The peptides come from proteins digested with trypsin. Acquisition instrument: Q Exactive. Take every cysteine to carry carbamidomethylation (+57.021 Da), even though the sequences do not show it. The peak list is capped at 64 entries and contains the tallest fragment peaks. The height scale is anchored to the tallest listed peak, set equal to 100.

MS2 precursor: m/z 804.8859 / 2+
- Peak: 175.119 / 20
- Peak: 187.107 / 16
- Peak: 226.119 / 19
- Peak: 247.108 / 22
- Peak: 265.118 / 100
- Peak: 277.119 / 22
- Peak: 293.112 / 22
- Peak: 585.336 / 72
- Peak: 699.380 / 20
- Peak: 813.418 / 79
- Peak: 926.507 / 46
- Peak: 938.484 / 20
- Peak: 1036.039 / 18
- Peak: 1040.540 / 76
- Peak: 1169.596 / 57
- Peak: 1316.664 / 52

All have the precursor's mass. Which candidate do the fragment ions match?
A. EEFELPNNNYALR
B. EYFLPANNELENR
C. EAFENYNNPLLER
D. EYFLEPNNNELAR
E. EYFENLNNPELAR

E fits best. Count of matched b and y ions: 1 for A, 4 for B, 1 for C, 4 for D and 9 for E.

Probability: 0.99
Fragment ions: {"265.12": "a2+", "813.42": "y7+", "1040.54": "y9+", "585.34": "y5+", "1169.60": "y10+", "1316.66": "y11+", "926.51": "y8+", "293.11": "b2+", "277.12": "int(FE)", "175.12": "y1+", "699.38": "y6+"}